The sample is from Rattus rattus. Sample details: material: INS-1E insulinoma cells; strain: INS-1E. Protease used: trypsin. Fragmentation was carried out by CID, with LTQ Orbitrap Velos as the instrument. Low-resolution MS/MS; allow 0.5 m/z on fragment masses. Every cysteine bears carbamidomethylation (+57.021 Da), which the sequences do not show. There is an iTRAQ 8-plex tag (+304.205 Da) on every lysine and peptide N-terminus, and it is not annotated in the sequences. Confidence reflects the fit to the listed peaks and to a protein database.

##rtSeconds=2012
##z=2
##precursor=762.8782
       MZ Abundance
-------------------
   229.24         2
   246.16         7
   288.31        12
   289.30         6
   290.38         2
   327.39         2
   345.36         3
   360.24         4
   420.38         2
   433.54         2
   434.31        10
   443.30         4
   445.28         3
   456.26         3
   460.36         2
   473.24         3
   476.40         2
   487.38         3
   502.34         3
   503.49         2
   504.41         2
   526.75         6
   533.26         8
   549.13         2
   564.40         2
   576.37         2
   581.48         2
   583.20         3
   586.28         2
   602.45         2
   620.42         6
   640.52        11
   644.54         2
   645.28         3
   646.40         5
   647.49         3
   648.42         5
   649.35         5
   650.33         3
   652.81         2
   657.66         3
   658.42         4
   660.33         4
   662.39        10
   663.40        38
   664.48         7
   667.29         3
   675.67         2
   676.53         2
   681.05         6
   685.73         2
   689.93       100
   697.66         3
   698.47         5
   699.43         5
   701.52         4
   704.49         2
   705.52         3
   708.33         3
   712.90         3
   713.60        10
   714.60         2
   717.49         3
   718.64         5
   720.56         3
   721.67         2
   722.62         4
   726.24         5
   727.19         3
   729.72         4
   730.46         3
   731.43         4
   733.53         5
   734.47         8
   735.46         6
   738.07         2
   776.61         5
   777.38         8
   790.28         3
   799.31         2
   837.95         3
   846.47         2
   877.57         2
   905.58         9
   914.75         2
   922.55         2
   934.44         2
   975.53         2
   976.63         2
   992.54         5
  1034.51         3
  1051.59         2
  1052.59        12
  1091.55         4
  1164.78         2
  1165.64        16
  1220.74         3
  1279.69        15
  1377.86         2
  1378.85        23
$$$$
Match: EVDEQM[Oxidation]LNVQ
Probability: 99%
Modified residues: oxidation on M6
Monoisotopic mass: 1523.7444 Da
Precursor mass error: -1.7 ppm
Precursor neutral mass: 1523.742 Da
Termini: one end was not made by the enzyme
Peak identities:
246.16 → y2
360.24 → y3
434.31 → b1
473.24 → y4
533.26 → b2
648.42 → b3
730.46 → y6-H2O
731.43 → y6-NH3
777.38 → b4
905.58 → b5
975.53 → y8-NH3
992.54 → y8
1034.51 → b6-H2O
1052.59 → b6
1091.55 → y9
1165.64 → b7
1279.69 → b8
1378.85 → b9